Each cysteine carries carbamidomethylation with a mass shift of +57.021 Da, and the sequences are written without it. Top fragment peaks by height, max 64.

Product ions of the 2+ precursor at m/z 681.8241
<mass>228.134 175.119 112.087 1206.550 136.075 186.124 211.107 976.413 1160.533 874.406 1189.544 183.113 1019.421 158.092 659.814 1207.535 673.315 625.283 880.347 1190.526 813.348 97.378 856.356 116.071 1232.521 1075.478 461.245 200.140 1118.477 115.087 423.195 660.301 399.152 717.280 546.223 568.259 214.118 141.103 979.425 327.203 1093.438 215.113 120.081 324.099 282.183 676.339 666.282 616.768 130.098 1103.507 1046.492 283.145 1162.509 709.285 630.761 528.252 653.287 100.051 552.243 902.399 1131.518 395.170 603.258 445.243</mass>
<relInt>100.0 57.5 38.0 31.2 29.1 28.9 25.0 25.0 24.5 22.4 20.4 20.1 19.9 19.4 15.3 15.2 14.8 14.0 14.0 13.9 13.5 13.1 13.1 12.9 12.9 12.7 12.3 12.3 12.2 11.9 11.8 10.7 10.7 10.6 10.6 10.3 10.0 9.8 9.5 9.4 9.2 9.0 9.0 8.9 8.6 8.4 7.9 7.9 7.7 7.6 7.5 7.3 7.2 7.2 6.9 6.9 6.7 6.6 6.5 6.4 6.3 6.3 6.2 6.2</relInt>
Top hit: INVYFNEATGGR plus a sodium ion in place of a proton (+21.982 Da), site not determined (confidence 90%)
Neutral mass: 1361.634 Da
Annotated peaks: {"R-NH3 immonium": 112.09, "F immonium": 120.08, "Y immonium": 136.08, "y1-NH3+": 158.09, "y1+": 175.12, "int(NV-CO)": 186.12, "a2+": 200.14, "b2-NH3+": 211.11, "int(NV)": 214.12, "y2-NH3+": 215.11, "b2+": 228.13, "b3+": 327.20, "y5+": 461.25, "y10++": 568.26, "y11-NH3++": 616.77, "y11++": 625.28, "precursor-NH3++": 673.32, "y7-NH3+": 709.29, "y8-NH3+": 856.36, "a7+": 874.41, "b7+": 902.40, "y9-NH3+": 1019.42, "a10+": 1103.51, "y10-NH3+": 1118.48, "b10+": 1131.52, "y11-NH3+": 1232.52}

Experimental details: Source species: Chlamydomonas reinhardtii. Proteolytic enzyme: trypsin. Precursors were fragmented using HCD; instrument: Q Exactive HF.